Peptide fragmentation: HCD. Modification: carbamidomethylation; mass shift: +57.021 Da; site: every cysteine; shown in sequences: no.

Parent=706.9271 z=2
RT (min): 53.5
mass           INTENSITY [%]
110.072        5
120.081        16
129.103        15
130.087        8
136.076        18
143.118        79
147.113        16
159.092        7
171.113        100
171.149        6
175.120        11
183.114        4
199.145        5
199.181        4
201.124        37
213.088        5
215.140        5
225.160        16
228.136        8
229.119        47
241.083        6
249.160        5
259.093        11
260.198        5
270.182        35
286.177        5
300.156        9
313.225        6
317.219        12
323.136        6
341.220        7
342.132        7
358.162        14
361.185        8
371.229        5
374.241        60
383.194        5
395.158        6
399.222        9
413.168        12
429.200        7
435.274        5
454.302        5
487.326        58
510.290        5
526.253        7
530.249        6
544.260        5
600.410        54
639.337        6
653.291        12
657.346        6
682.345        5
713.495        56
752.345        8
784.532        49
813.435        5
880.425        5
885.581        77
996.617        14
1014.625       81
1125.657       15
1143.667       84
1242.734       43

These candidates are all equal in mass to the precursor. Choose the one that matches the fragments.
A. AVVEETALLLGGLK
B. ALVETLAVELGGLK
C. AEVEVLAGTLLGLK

The answer is A, AVVEETALLLGGLK. b and y ion matches: 16 for A, 5 for B and 6 for C.

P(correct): 0.99
Annotated peaks: 171.113 -> b2+, 1143.667 -> y11+, 1014.625 -> y10+, 143.118 -> a2+, 885.581 -> y9+, 374.241 -> y4+, 487.326 -> y5+, 713.495 -> y7+, 600.410 -> y6+, 784.532 -> y8+, 229.119 -> internal-VE, 1242.734 -> y12+, 201.124 -> internal-VE-CO, 270.182 -> b3+, 147.113 -> y1+, 1125.657 -> y11-H2O+, 129.103 -> y1-H2O+, 358.162 -> internal-VEE, 996.617 -> y10-H2O+, 317.219 -> y3+, 259.093 -> internal-EE, 399.222 -> b4+, 130.087 -> y1-NH3+, 228.136 -> internal-LGG, 341.220 -> internal-LLGG, 171.149 -> internal-VV-CO, 241.083 -> internal-EE-H2O, 371.229 -> a4+, 682.345 -> b7-H2O+, 813.435 -> b8+, 199.145 -> internal-VV, 286.177 -> internal-TAL, 260.198 -> y2+